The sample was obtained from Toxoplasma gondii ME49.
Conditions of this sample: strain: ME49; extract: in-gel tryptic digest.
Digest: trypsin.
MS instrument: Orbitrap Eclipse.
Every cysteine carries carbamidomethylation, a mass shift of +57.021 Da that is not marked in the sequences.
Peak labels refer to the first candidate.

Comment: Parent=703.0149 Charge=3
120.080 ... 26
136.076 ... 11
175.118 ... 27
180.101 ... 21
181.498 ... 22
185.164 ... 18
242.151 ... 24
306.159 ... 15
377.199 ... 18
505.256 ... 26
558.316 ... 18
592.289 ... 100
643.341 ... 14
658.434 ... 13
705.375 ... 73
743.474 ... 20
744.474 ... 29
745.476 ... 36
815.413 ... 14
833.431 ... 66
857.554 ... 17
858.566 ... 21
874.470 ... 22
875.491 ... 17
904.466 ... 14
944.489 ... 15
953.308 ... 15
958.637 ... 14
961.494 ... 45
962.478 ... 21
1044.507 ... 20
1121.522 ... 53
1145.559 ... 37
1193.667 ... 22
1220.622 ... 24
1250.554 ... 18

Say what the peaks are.
175.118 y(1) +R | 306.159 y(2) +M | 377.199 y(3) +A | 505.256 y(4) +Q | 592.289 y(5) +S | 705.375 y(6) +L | 833.431 y(7) +Q | 904.466 y(8) +A | 961.494 y(9) +G | 1121.522 y(10) +C | 1250.554 y(11) +E | 242.151 b(2) +IQ | 643.341 b(7) | 815.413 y(7)-18

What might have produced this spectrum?
IQSGSLGLTECGAQLSQAMR [almost certain]

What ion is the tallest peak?
m/z 592.289 is labelled y(5), which refers to the last 5 residues (SQAMR), charge 1+.

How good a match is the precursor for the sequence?
Calculated m/z: 703.0139; error: +1.5 ppm.

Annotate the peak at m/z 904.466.
What appears at m/z 904.466 is y(8), namely the last 8 residues (AQLSQAMR), charge 1+.